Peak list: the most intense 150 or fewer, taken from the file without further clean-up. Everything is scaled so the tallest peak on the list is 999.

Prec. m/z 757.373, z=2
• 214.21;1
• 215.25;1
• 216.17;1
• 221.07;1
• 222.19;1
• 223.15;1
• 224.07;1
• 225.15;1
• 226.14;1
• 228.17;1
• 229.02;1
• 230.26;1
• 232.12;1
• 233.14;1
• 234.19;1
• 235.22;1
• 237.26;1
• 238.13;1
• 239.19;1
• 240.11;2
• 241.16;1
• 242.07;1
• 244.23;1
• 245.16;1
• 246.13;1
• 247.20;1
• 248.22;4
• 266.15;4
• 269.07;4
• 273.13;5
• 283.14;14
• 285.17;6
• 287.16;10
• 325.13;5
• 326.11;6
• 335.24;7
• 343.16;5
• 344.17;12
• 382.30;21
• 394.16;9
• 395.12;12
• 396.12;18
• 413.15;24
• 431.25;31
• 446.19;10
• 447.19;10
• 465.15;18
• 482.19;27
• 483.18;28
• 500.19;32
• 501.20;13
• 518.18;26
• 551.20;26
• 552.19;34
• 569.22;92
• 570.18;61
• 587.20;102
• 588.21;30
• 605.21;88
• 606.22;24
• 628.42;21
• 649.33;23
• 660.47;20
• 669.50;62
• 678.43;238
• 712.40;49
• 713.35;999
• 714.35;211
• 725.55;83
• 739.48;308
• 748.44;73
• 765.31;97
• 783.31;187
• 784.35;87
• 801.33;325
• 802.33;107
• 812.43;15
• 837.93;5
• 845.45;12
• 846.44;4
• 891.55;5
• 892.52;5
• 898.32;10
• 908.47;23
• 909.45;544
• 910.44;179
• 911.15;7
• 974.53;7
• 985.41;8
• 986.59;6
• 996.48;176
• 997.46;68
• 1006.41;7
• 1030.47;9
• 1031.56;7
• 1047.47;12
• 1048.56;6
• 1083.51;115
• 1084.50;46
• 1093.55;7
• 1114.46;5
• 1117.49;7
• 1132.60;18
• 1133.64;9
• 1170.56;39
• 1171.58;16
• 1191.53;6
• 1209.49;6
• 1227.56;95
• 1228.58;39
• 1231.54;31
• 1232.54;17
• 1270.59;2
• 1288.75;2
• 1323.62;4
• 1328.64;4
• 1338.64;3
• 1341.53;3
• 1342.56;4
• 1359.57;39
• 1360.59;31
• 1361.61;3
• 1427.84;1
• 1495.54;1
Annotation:
- 382.30: y3+ +VQK(+8)
- 713.35: y6+ +PSM(ox)
- 909.45: y8+ +PV
- 996.48: y9+ +S
- 1083.51: y10+ +S
- 1170.56: y11+ +S
- 1227.56: y12+ +G
- 678.43: y13++ +Q
- 431.25: b5+
- 518.18: b6+ +S
- 605.21: b7+ +S
- 801.33: b9+ +PV
- 1231.54: b13+
- 1359.57: b14+ +Q
- 413.15: b5-H2O+
- 500.19: b6-H2O+
- 587.20: b7-H2O+
- 783.31: b9-H2O+
- 748.44: prec-H2O++
- 606.22: b7+ 13C
- 714.35: y6+ 13C
- 802.33: b9+ 13C
- 910.44: y8+ 13C
- 997.46: y9+ 13C
- 1084.50: y10+ 13C
- 1171.58: y11+ 13C
- 1228.58: y12+ 13C
- 1232.54: b13+ 13C
- 1360.59: b14+ 13C
Best candidate: SAQGSSSPVPSM(ox)VQK(+8) (99%)
Mods: oxidation on M12 and a heavy SILAC label on K15 | Elemental formula: C55[13C]6H104N16[15N]2O24S | Monoisotopic mass: 1512.7334 Da | Share of listed intensity explained: 73% | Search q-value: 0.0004 | Precursor neutral mass: 1512.731 Da

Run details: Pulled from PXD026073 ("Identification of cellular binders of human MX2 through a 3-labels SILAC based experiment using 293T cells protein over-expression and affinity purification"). The specimen is from Homo sapiens. Conditions of this sample: strain: 293T; material: cell lysate; extract: streptavidin affinity purification. The protein sample was treated with trypsin for digestion. The experiment used LTQ Orbitrap Velos as its mass spectrometer. Fragments were measured at unit resolution, so match them within 0.5 m/z.